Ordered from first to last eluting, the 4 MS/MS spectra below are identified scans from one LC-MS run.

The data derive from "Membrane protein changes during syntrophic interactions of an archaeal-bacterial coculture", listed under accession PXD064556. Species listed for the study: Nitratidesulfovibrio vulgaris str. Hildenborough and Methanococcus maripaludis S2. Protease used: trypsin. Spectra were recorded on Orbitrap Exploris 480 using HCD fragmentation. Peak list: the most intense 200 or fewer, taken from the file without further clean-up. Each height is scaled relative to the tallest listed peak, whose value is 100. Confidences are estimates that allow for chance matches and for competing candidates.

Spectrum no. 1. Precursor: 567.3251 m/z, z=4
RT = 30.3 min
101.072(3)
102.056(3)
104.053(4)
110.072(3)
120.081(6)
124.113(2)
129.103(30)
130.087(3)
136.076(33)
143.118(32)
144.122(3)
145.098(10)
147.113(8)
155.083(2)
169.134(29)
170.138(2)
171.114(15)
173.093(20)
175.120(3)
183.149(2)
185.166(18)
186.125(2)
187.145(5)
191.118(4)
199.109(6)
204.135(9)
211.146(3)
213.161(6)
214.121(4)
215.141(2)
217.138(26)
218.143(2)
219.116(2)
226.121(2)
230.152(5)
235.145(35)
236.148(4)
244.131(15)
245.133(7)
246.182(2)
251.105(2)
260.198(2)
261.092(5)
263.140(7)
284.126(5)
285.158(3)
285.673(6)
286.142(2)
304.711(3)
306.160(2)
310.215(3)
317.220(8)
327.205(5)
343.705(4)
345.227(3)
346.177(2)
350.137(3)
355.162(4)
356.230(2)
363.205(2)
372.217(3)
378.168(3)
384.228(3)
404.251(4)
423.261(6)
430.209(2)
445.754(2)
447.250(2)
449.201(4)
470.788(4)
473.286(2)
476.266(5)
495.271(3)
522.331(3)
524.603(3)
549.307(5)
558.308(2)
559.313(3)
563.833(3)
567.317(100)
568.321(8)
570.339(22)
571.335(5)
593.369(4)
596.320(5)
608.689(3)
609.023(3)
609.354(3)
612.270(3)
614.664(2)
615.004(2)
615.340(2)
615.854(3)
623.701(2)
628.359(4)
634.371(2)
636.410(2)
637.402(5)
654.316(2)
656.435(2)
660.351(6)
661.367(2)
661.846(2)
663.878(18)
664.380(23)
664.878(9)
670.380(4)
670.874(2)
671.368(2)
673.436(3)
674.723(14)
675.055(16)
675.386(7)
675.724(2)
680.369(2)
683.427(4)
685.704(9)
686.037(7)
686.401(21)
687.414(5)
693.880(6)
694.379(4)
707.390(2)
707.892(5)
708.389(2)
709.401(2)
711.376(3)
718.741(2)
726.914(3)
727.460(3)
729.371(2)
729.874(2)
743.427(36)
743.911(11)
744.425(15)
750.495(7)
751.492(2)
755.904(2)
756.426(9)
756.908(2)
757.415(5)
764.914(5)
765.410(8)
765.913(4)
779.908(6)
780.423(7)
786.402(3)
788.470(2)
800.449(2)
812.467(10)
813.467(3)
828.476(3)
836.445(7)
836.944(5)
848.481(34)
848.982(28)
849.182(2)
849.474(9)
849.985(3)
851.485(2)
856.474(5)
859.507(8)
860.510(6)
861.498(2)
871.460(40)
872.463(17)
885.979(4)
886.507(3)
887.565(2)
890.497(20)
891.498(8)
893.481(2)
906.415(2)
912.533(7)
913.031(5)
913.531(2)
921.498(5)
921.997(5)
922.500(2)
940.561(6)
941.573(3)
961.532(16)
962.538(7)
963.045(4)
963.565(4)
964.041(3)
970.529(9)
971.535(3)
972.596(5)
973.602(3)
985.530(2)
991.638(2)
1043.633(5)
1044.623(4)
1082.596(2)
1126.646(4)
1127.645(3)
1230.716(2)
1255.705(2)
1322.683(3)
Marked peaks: 101.072 [Imm-Q] | 102.056 [Imm-E] | 104.053 [Imm-M] | 175.120 [y1] | 217.138 [a2] | 218.143 [a2 M+1] | 285.673 [y5^2] | 310.215 [int PLV] | 327.205 [int PTK] | 345.227 [y3] | 470.788 [y8^2] | 473.286 [y4] | 563.833 [y10^2] | 570.339 [y5] | 571.335 [b5] | 608.689 [y16^3] | 609.023 [y16^3 M+1] | 609.354 [y16^3 M+2] | 628.359 [y11^2] | 636.410 [int PTKPLV] | 674.723 [y18^3] | 675.055 [y18^3 M+1] | 675.386 [y18^3 M+2] | 675.724 [y18^3 M+3] | 683.427 [y6] | 693.880 [y12^2] | 694.379 [y12^2 M+1] | 812.467 [y7] | 813.467 [y7 M+1] | 848.481 [y15^2] | 848.982 [y15^2 M+1] | 912.533 [y16^2] | 913.031 [y16^2 M+1] | 913.531 [y16^2 M+2] | 940.561 [y8] | 941.573 [y8 M+1] | 961.532 [b17^2] | 1255.705 [y11]
Sequence: LMPTKPLVMESVKEIPQLGR, 99%
Cleavages seen: 13 of 19 | Order taken from the database: L1-M2, P3-T4, P6-V8, S11-V12, L18-G19
Another precursor seems to contribute: TAAFGPIAVMR [z=2] - 173.093 [b2] | 244.131 [b3] | 306.160 [y2] | 476.266 [y4] | 686.401 [y6] | 743.427 [y7] | 890.497 [y8]

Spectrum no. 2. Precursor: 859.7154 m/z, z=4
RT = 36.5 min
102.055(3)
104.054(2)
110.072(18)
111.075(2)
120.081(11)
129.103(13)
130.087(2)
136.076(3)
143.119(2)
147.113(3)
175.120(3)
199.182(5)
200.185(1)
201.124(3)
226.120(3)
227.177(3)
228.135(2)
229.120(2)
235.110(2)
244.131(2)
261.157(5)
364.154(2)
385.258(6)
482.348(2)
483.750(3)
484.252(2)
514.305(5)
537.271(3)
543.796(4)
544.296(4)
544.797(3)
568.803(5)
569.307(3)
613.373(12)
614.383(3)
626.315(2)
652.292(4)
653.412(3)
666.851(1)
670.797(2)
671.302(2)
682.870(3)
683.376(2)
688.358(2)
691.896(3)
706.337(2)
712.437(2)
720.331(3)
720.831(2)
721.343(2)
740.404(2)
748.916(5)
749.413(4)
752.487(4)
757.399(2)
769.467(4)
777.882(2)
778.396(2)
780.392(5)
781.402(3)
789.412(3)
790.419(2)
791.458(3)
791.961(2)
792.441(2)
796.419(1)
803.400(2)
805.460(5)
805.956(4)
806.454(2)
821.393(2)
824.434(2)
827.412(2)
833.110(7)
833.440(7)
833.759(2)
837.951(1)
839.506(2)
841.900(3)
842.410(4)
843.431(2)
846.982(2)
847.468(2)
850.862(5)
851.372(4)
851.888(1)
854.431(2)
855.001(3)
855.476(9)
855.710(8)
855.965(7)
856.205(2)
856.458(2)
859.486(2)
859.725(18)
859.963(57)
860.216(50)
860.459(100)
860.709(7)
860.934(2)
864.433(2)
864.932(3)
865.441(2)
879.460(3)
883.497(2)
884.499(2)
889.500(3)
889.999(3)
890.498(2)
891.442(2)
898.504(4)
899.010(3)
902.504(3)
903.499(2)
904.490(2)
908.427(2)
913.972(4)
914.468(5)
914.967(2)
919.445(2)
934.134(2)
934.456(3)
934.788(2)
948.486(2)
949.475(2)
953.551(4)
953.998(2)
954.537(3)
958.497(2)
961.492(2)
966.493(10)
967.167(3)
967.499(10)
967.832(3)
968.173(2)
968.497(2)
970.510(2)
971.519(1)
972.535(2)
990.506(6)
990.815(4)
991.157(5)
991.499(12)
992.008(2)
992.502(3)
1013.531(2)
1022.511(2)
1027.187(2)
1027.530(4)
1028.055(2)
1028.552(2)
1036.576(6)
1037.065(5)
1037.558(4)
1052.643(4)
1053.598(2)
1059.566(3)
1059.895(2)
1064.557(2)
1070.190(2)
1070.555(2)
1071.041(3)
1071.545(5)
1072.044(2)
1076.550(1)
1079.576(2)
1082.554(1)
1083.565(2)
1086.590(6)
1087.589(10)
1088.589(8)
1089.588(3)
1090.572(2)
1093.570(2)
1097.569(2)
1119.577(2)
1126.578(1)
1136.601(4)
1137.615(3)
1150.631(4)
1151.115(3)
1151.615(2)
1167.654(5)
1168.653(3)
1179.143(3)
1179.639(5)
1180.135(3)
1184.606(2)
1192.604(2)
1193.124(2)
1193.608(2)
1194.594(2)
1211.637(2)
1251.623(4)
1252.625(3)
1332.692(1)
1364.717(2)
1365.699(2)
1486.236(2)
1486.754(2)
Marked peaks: 102.055 [Imm-E] | 120.081 [Imm-F] | 129.103 [y1-18] | 130.087 [y1-17] | 147.113 [y1] | 244.131 [y2-17] | 261.157 [y2] | 364.154 [int SFE] | 482.348 [b4] | 483.750 [y8^2] | 484.252 [y8^2 M+1] | 537.271 [y4] | 568.803 [y10^2] | 569.307 [y10^2 M+1] | 626.315 [y11^2] | 652.292 [y5] | 653.412 [b6] | 682.870 [y12^2] | 683.376 [y12^2 M+1] | 691.896 [b13^2] | 740.404 [b14-17^2] | 748.916 [b14^2] | 749.413 [b14^2 M+1] | 752.487 [b7] | 780.392 [y6] | 781.402 [y6 M+1] | 805.460 [b15^2] | 805.956 [b15^2 M+1] | 806.454 [b15^2 M+2] | 839.506 [b8] | 855.001 [b16^2] | 864.433 [y15^2] | 864.932 [y15^2 M+1] | 865.441 [y15^2 M+2] | 879.460 [y7] | 889.500 [b17-18^2] | 889.999 [b17-18^2 M+1] | 890.498 [b17-18^2 M+2] | 898.504 [b17^2] | 899.010 [b17^2 M+1] | 913.972 [y16^2] | 914.468 [y16^2 M+1] | 914.967 [y16^2 M+2] | 948.486 [y8-18] | 949.475 [y8-17] | 953.551 [b9] | 961.492 [y17-18^2] | 966.493 [y8] | 967.499 [y8 M+1] | 968.497 [y8 M+2] | 970.510 [y17^2] | 1027.530 [y18^2] | 1028.055 [b19-17^2] | 1028.552 [b19-17^2 M+1] | 1036.576 [b19^2] | 1071.041 [y19^2] | 1071.545 [y19^2 M+1] | 1072.044 [y19^2 M+2] | 1079.576 [y9] | 1119.577 [y10-17] | 1126.578 [y20-17^2] | 1136.601 [y10] | 1150.631 [b21^2] | 1167.654 [b11] | 1168.653 [b11 M+1] | 1179.143 [b22^2] | 1179.639 [b22^2 M+1] | 1180.135 [b22^2 M+2] | 1192.604 [y21^2] | 1251.623 [y11] | 1252.625 [y11 M+1] | 1364.717 [y12]
Sequence: VRLLGNVSNVDKSNIVSFELDGISVKDFENK, 99%
Cleavages seen: 24 of 30 | Order taken from the database: V1-L4, G5-N6, F18-E19, F28-E29

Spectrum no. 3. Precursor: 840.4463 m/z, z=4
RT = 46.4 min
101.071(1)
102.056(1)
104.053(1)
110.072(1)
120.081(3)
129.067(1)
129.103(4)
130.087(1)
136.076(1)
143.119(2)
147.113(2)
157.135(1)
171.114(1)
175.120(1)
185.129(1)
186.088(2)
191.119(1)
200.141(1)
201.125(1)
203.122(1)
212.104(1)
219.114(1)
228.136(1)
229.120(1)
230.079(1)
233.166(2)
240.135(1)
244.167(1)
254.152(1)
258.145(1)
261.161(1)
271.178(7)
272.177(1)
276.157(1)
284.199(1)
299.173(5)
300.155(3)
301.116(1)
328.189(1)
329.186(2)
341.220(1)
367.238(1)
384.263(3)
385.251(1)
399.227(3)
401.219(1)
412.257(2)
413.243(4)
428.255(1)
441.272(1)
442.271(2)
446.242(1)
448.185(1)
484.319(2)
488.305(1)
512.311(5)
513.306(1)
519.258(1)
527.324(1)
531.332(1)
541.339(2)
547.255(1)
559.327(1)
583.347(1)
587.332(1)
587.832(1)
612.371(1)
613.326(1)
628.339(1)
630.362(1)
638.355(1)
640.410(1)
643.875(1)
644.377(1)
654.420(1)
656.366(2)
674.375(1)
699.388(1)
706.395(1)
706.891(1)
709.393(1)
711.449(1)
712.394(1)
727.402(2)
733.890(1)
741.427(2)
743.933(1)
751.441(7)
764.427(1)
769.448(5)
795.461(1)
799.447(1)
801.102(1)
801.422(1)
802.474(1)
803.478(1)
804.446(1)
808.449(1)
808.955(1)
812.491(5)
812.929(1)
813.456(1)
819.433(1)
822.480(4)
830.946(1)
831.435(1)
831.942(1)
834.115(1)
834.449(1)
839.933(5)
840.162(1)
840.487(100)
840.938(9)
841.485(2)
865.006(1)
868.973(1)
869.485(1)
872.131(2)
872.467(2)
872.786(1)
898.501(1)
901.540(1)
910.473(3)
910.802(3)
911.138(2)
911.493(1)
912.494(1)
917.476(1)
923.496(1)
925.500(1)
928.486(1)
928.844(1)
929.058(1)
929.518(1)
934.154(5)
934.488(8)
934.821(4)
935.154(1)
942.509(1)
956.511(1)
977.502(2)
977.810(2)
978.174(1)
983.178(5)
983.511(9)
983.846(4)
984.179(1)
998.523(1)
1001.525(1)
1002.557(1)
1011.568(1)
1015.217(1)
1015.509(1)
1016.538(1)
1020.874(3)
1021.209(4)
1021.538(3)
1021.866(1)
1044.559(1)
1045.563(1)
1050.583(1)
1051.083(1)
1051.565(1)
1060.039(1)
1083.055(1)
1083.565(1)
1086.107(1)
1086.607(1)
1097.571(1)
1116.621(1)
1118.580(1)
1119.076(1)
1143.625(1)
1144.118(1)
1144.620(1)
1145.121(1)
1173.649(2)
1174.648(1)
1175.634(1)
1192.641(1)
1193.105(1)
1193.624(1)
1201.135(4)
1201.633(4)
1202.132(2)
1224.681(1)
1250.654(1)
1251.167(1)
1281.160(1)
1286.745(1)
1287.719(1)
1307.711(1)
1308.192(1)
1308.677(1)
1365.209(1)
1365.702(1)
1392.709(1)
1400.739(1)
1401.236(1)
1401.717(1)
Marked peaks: 101.071 [a2] | 102.056 [Imm-E] | 120.081 [Imm-F] | 129.067 [b2] | 129.103 [y1-18] | 130.087 [y1-17] | 147.113 [y1] | 186.088 [b3] | 228.136 [int GGI] | 258.145 [y2-18] | 271.178 [a4] | 276.157 [y2] | 284.199 [int GIL] | 299.173 [b4] | 300.155 [int GEL] | 301.116 [int ADN] | 341.220 [int GGIL] | 384.263 [a5] | 399.227 [int GELV] | 412.257 [b5] | 428.255 [int KGEL] | 442.271 [y8-18^2] | 448.185 [int FADN] | 488.305 [y4] | 531.332 [a6] | 559.327 [b6] | 587.332 [y11^2] | 587.832 [y11^2 M+1] | 630.362 [b7] | 643.875 [y12^2] | 644.377 [y12^2 M+1] | 656.366 [y6-18] | 674.375 [y6] | 743.933 [y14^2] | 799.447 [y15-18^2] | 801.102 [y22^3] | 802.474 [y7] | 803.478 [y7 M+1] | 808.449 [y15^2] | 808.955 [y15^2 M+1] | 834.115 [y23^3] | 834.449 [y23^3 M+1] | 865.006 [y16^2] | 872.131 [y24^3] | 872.467 [y24^3 M+1] | 901.540 [y8] | 910.473 [y25^3] | 910.802 [y25^3 M+1] | 911.138 [y25^3 M+2] | 929.058 [y17^2] | 934.154 [y26^3] | 934.488 [y26^3 M+1] | 934.821 [y26^3 M+2] | 935.154 [y26^3 M+3] | 983.178 [y27^3] | 983.511 [y27^3 M+1] | 983.846 [y27^3 M+2] | 984.179 [y27^3 M+3] | 1020.874 [y28^3] | 1021.209 [y28^3 M+1] | 1021.538 [y28^3 M+2] | 1021.866 [y28^3 M+3] | 1050.583 [y19^2] | 1051.083 [y19^2 M+1] | 1086.107 [y20^2] | 1086.607 [y20^2 M+1] | 1116.621 [y10] | 1143.625 [y21^2] | 1144.118 [y21^2 M+1] | 1144.620 [y21^2 M+2] | 1145.121 [y21^2 M+3] | 1173.649 [y11] | 1174.648 [y11 M+1] | 1201.135 [y22^2] | 1201.633 [y22^2 M+1] | 1202.132 [y22^2 M+2] | 1250.654 [y23^2] | 1251.167 [y23^2 M+1] | 1286.745 [y12] | 1307.711 [y24^2] | 1365.209 [y25^2] | 1365.702 [y25^2 M+1] | 1400.739 [y26^2] | 1401.236 [y26^2 M+1]
Sequence: AGGILFADNVDDANEKIESLIGNTVKGELVEK, 99%
Cleavages seen: 25 of 31 | Order taken from the database: A1-G2, N14-E15, S19-L20, N23-T24, G27-E28, L29-V30

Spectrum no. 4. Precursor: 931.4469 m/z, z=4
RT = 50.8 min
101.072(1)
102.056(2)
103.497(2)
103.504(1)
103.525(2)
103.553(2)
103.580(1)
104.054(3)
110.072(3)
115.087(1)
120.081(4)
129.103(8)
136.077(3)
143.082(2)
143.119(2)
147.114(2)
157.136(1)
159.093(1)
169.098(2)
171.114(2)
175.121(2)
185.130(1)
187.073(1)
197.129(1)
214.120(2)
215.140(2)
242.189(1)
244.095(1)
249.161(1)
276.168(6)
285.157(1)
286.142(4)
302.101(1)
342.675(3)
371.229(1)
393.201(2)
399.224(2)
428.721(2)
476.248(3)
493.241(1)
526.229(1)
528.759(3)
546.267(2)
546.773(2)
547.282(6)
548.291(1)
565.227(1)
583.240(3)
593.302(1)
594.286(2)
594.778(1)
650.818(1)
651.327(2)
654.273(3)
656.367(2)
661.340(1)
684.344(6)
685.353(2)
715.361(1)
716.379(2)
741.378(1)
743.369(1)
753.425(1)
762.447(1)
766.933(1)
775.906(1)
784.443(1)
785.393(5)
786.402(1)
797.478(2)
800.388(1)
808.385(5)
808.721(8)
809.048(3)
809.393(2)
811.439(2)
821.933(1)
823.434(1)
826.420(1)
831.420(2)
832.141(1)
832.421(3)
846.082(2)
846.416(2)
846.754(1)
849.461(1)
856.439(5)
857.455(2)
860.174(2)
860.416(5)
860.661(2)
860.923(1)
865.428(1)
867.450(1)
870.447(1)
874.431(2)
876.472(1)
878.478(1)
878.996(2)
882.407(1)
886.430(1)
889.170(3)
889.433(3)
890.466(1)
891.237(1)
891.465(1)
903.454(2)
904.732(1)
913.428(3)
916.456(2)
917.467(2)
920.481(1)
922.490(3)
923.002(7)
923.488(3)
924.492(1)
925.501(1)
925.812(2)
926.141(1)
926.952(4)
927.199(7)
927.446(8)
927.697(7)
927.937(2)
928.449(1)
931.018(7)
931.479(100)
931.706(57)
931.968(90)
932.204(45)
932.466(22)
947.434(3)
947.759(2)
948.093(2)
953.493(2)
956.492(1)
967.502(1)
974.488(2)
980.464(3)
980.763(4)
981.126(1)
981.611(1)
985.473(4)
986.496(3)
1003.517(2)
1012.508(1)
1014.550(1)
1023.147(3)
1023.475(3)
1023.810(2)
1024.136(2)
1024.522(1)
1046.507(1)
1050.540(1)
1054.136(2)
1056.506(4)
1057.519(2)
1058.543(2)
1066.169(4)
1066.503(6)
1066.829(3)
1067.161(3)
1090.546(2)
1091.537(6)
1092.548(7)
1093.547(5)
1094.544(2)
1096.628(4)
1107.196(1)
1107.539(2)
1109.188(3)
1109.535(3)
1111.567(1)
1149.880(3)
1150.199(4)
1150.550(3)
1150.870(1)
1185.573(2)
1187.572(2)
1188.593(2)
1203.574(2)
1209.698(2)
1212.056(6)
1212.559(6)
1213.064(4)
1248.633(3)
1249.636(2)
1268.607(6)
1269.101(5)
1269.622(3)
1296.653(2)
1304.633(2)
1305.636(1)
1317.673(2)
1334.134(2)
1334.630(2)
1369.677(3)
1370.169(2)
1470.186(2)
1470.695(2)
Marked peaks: 102.056 [Imm-E] | 104.054 [Imm-M] | 110.072 [Imm-H] | 115.087 [int AA-28] | 143.082 [int AA] | 143.119 [a2] | 171.114 [b2] | 175.121 [y1] | 242.189 [int LK] | 244.095 [int EN] | 276.168 [y2] | 286.142 [b3] | 342.675 [y6^2] | 371.229 [a4] | 393.201 [y7^2] | 399.224 [b4] | 428.721 [y8^2] | 476.248 [y4] | 493.241 [y9^2] | 528.759 [y10^2] | 547.282 [y5] | 548.291 [y5 M+1] | 594.286 [y11^2] | 650.818 [y12^2] | 656.367 [b6] | 684.344 [y6] | 685.353 [y6 M+1] | 785.393 [y7] | 786.402 [y7 M+1] | 808.385 [b21^3] | 808.721 [b21^3 M+1] | 846.082 [b22^3] | 846.416 [b22^3 M+1] | 846.754 [b22^3 M+2] | 856.439 [y8] | 913.428 [b24^3] | 926.952 [precursor-18^4] | 927.199 [precursor-17^4] | 927.446 [precursor-17^4 M+1] | 927.697 [precursor-17^4 M+2] | 947.434 [y25^3] | 967.502 [b17^2] | 985.473 [y9] | 1023.147 [y27^3] | 1023.475 [y27^3 M+1] | 1023.810 [y27^3 M+2] | 1024.136 [y27^3 M+3] | 1024.522 [b18^2] | 1056.506 [y10] | 1057.519 [y10 M+1] | 1066.169 [y28^3] | 1066.503 [y28^3 M+1] | 1066.829 [y28^3 M+2] | 1067.161 [y28^3 M+3] | 1149.880 [b31^3] | 1187.572 [y11] | 1203.574 [b21-17^2] | 1212.056 [b21^2] | 1212.559 [b21^2 M+1] | 1213.064 [b21^2 M+2] | 1268.607 [b22^2] | 1269.101 [b22^2 M+1] | 1334.134 [b23^2] | 1334.630 [b23^2 M+1] | 1369.677 [b24^2] | 1370.169 [b24^2 M+1] | 1470.186 [y26^2] | 1470.695 [y26^2 M+1]
Sequence: GIDLKEKVMTTMETARENMEDLMAEATHAAETR, 99%
Cleavages seen: 20 of 32 | Order taken from the database: G1-I2, M9-E17, M19-D21, A30-E31